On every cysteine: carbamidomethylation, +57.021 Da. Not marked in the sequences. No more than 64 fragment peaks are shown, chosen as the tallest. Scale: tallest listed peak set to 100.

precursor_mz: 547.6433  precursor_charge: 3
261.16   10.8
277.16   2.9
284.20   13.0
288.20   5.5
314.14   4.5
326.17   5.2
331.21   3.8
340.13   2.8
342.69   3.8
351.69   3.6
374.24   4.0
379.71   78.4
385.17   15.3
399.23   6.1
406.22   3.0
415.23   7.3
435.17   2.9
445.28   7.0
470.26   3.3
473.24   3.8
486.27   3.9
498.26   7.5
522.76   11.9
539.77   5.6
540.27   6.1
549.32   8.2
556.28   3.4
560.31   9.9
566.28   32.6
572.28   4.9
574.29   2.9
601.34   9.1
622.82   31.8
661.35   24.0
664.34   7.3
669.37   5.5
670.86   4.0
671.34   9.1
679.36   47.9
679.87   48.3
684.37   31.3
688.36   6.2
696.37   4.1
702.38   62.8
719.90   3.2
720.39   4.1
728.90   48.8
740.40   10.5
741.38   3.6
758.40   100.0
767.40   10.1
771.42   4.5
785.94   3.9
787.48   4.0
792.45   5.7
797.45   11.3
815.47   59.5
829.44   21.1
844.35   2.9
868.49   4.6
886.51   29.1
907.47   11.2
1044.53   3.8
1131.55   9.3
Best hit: ALVLISHDKDFLNR (prob. 0.99)
PTMs: none | Formula: C74H121N21O21 | Calculated monoisotopic mass: 1639.9046 Da | Intensity explained: 32% | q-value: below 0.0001 | From protein: Probable ATP-binding protein YbiT (MXAN_3339, Q1D735) | Residues: 212-225 | Observed mass: 1639.908 Da
Fragment matches: 284.20 is b3, 340.13 is internal-SHD, 486.27 is y12+++, 522.76 is y8++, 549.32 is y4, 566.28 is y9++, 622.82 is y10++, 664.34 is y5, 670.86 is y11-NH3++, 679.36 is y11++, 679.87 is y11++ M+1, 719.90 is y12-H2O++, 720.39 is y12-NH3++, 728.90 is y12++, 907.47 is y7, 1044.53 is y8, 1131.55 is y9
Probable co-eluting peptide: KPVEFTIAPTDAINK/3 at m/z 548.64, with 261.16 is y2, 374.24 is y3, 445.28 is y4, 560.31 is y5, 601.34 is b5, 661.35 is y6, 702.38 is b6, 758.40 is y7, 815.47 is b7, 829.44 is y8, 886.51 is b8

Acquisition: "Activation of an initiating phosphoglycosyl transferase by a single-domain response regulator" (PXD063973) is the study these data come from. This one is from Myxococcus xanthus DK 1622. Enzymatic digestion was performed using trypsin. Mass spectrometer Orbitrap Exploris 480, fragmentation HCD.